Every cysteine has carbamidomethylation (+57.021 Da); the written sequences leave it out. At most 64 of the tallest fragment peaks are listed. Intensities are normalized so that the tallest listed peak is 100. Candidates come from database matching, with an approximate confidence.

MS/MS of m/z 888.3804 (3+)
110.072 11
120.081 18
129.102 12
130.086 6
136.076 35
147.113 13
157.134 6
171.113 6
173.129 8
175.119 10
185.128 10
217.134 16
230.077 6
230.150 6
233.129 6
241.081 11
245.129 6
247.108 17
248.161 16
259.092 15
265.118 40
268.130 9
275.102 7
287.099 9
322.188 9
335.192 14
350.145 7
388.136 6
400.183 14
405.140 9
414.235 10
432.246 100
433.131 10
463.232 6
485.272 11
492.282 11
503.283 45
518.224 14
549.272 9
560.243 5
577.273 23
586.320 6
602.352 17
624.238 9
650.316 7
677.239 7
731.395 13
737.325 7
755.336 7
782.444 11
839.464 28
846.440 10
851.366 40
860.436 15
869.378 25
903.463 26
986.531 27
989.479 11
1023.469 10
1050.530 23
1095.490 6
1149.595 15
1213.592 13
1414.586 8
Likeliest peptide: EYPDHLNPFSDDDEEEEVAPSTK
Confidence: confident
Could also be: -
Molecular formula: C114H163N27O47
Mass error: -0.0 ppm
Share of listed intensity explained: 63%
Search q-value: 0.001
Stretches of unproven order: E1-L6, P8-E14
Peak assignments: 110.07 is imm H, 120.08 is imm F, 129.10 is y1-H2O, 130.09 is y1-NH3, 136.08 is imm Y, 147.11 is y1, 171.11 is int(VA), 217.13 is int(PF-CO), 230.15 is y2-H2O, 241.08 is int(EE-H2O), 245.13 is int(PF), 248.16 is y2, 259.09 is int(EE), 265.12 is a2, 275.10 is b2-H2O, 335.19 is y3, 350.15 is int(PDH), 388.14 is int(EEE), 414.24 is y4-H2O, 432.25 is y4, 463.23 is int(PDHL), 485.27 is y5-H2O, 503.28 is y5, 577.27 is int(PDHLN), 602.35 is y6, 624.24 is b5-H2O, 677.24 is int(PFSDDD), 731.40 is y7, 737.33 is b6-H2O, 755.34 is b6, 851.37 is b7-H2O, 860.44 is y8, 869.38 is b7, 989.48 is y9, 1095.49 is b9-H2O

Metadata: The study's record names Spodoptera frugiperda and Trichoplusia ni. Sample conditions: strain: Sf21; material: cells; extract: tryptic peptides, high pH reversed-phase prefractionated; method: MaxQuant Andromeda peak list, HCD FTMS. The digest was prepared with trypsin. Multiply charged fragments may be listed at their singly charged m/z, since the data were charge-deconvoluted.